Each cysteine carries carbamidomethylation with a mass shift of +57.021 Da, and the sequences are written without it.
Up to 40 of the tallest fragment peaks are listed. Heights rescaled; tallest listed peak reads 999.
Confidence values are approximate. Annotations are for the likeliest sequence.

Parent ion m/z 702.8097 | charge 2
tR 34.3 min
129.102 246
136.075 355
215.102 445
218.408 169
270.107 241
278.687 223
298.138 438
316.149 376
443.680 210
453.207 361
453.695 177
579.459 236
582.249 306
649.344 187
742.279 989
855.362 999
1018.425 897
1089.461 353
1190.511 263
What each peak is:
m/z 136.075: imm Y
m/z 215.102: b2
m/z 298.138: b3-H2O
m/z 316.149: b3
m/z 453.207: y3
m/z 582.249: y4
m/z 742.279: y5
m/z 855.362: y6
m/z 1018.425: y7
m/z 1089.461: y8
m/z 1190.511: y9
Hits:
  VDTAYLCEYRD, probability 0.99
Mods: only the fixed ones | Precursor mass error: +1.5 ppm | Explained intensity: 77% | Cleavages seen: 7 of 10 | Residues whose order the peaks leave open: V1-D2, Y9-D11

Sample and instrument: Proteolytic enzyme: trypsin. Note that the data were acquired on Orbitrap Fusion Lumos with HCD fragmentation.